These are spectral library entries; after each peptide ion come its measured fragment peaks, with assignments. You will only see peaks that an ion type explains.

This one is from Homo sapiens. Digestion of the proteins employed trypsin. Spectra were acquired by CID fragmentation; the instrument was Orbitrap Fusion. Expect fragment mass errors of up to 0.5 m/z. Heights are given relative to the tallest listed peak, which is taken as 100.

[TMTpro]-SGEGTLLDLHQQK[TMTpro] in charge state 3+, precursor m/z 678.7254
mass 416.26 i 10 ann b6-H2O++ / mass 422.86 i 44 ann y4++ / mass 451.37 i 43 ann y1+ / mass 479.43 i 100 ann y5++ / mass 562.37 i 19 ann y2-NH3+ / mass 578.45 i 13 ann b3+
mass 579.42 i 58 ann y2+ / mass 580.37 i 10 ann y2+ isotope / mass 635.37 i 11 ann b4+ / mass 650.30 i 15 ann y8++ / mass 664.41 i 32 ann b10++ / mass 673.03 i 49 ann parent-H2O+++
mass 690.49 i 23 ann y3-NH3+ / mass 707.43 i 59 ann y3+ / mass 728.68 i 68 ann b11++ / mass 736.56 i 15 ann b5+ / mass 792.74 i 31 ann b12++ / mass 844.59 i 12 ann y4+
mass 849.49 i 12 ann b6+ / mass 962.64 i 11 ann b7+ / mass 1077.63 i 85 ann b8+ / mass 1078.63 i 39 ann b8+ isotope / mass 1190.73 i 39 ann b9+ / mass 1191.75 i 19 ann b9+ isotope
Assignment confidence: 0.99

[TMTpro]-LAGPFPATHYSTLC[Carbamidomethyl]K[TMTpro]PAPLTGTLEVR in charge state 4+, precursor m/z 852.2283
mass 599.03 i 20 ann b9++ / mass 723.99 i 16 ann b11++ / mass 752.14 i 100 ann b15+++ / mass 783.45 i 27 ann y18+++ / mass 790.54 i 38 ann b5+ / mass 791.55 i 14 ann b5+ isotope
mass 793.68 i 18 ann y12++ / mass 808.08 i 50 ann b17+++ / mass 817.08 i 11 ann y19+++ / mass 822.23 i 15 ann b13-H2O++ / mass 831.33 i 17 ann b13++ / mass 873.72 i 40 ann y13++
mass 911.17 i 12 ann b14++ / mass 930.28 i 20 ann y14++ / mass 958.44 i 16 ann b7+ or b22-H2O+++ / mass 980.82 i 17 ann y15++ / mass 985.65 i 29 ann y9+ / mass 986.60 i 14 ann y9+ isotope
mass 1024.38 i 73 ann y16++ / mass 1045.33 i 37 ann b24+++ / mass 1059.69 i 18 ann b8+ / mass 1105.97 i 64 ann y17++ / mass 1127.49 i 11 ann b15++ / mass 1153.75 i 59 ann y11+
mass 1154.74 i 31 ann y11+ isotope / mass 1174.47 i 27 ann y18++
Assignment confidence: 0.99

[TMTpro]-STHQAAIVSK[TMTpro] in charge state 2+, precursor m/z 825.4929
mass 392.28 i 14 ann b1+ / mass 451.26 i 35 ann y1+ / mass 493.28 i 11 ann b2+ / mass 538.39 i 100 ann y2+ / mass 630.40 i 27 ann b3+ / mass 637.47 i 97 ann y3+
mass 638.44 i 16 ann y3+ isotope / mass 730.42 i 11 ann a4+ / mass 750.55 i 46 ann y4+ / mass 758.42 i 54 ann b4+ / mass 803.64 i 13 ann y5-H2O+ / mass 816.44 i 41 ann parent-H2O++
mass 892.67 i 44 ann y6+ / mass 893.62 i 10 ann y6+ isotope / mass 900.51 i 57 ann b6+ / mass 901.48 i 15 ann b6+ isotope / mass 1013.61 i 93 ann b7+ / mass 1014.59 i 27 ann b7+ isotope
mass 1020.66 i 27 ann y7+ / mass 1112.68 i 83 ann b8+ / mass 1113.71 i 27 ann b8+ isotope / mass 1157.76 i 22 ann y8+ / mass 1158.82 i 12 ann y8+ isotope / mass 1181.71 i 16 ann b9-H2O+
mass 1199.72 i 16 ann b9+ / mass 1258.72 i 14 ann y9+
Assignment confidence: 0.99

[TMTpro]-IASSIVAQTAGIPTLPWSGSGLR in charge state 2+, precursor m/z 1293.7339
mass 758.60 i 4 ann b5-H2O+ / mass 776.59 i 9 ann b5+ / mass 859.62 i 32 ann y8+ / mass 860.59 i 16 ann y8+ isotope / mass 875.75 i 16 ann b6+ / mass 876.71 i 5 ann b6+ isotope
mass 946.75 i 11 ann b7+ / mass 947.74 i 4 ann b7+ isotope / mass 972.65 i 4 ann y9+ / mass 1074.78 i 14 ann b8+ / mass 1075.79 i 6 ann b8+ isotope / mass 1170.77 i 100 ann y11+
mass 1171.71 i 66 ann y11+ isotope / mass 1175.81 i 9 ann b9+ / mass 1176.79 i 5 ann b9+ isotope / mass 1228.86 i 10 ann b10-H2O+ / mass 1246.90 i 7 ann b10+ / mass 1247.88 i 5 ann b10+ isotope
mass 1303.89 i 18 ann b11+ / mass 1304.89 i 11 ann b11+ isotope / mass 1340.91 i 14 ann y13+ / mass 1341.87 i 12 ann y13+ isotope / mass 1389.00 i 10 ann a12+ / mass 1411.93 i 7 ann y14+
mass 1412.89 i 7 ann y14+ isotope / mass 1417.01 i 64 ann b12+ / mass 1417.95 i 46 ann b12+ isotope / mass 1512.93 i 8 ann y15+ / mass 1513.93 i 9 ann b13+ / mass 1640.94 i 5 ann y16+
mass 1712.03 i 11 ann y17+ / mass 1713.02 i 12 ann y17+ isotope / mass 1728.14 i 4 ann b15+ / mass 1811.11 i 6 ann y18+ / mass 1812.09 i 7 ann y18+ isotope
Assignment confidence: 0.99